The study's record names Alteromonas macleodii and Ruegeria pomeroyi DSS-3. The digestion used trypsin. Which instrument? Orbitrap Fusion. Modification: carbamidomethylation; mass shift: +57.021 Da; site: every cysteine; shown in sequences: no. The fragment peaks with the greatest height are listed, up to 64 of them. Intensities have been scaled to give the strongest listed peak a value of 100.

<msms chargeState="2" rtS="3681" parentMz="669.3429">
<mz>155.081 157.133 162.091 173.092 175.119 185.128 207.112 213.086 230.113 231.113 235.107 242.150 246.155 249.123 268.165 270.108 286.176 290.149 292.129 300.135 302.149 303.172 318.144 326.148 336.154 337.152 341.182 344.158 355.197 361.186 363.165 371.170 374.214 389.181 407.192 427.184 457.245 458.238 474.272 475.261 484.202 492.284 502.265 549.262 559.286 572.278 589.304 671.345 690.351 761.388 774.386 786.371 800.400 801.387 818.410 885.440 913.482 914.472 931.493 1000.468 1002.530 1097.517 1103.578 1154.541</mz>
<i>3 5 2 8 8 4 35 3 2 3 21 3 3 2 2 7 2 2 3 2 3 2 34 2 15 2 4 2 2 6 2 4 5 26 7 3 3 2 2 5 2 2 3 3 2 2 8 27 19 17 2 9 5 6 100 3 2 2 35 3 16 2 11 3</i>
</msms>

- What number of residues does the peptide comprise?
  Residues: 13.

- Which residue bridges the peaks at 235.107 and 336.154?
  The gap comes to 101.047. The residue that fits is threonine (T), residue mass 101.048.

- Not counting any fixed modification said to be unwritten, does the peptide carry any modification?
  No, nothing to report.

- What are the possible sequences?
  SFTALGATNTQAR
P(correct): 99%

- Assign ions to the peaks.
  155.081 internal TA-H2O
173.092 internal TA
175.119 y1
207.112 a2
230.113 internal TQ
231.113 internal FT-H2O
235.107 b2
246.155 y2
249.123 internal FT
268.165 internal TAL-H2O
286.176 internal TAL
318.144 b3-H2O
326.148 internal NTQ-H2O
336.154 b3
344.158 internal NTQ
374.214 y3
389.181 b4-H2O
407.192 b4
458.238 y4-NH3
475.261 y4
502.265 b5-H2O
559.286 b6-H2O
572.278 y5-NH3
589.304 y5
690.351 y6
761.388 y7
800.400 y8-H2O
801.387 y8-NH3
818.410 y8
913.482 y9-H2O
914.472 y9-NH3
931.493 y9
1002.530 y10
1103.578 y11
Another precursor seems to contribute: ALGPDVDPAEAQR [z=2] - b2 185.128, b3 242.150, y6 671.345, y7 786.371, y8 885.440, y9 1000.468, y10 1097.517, y11 1154.541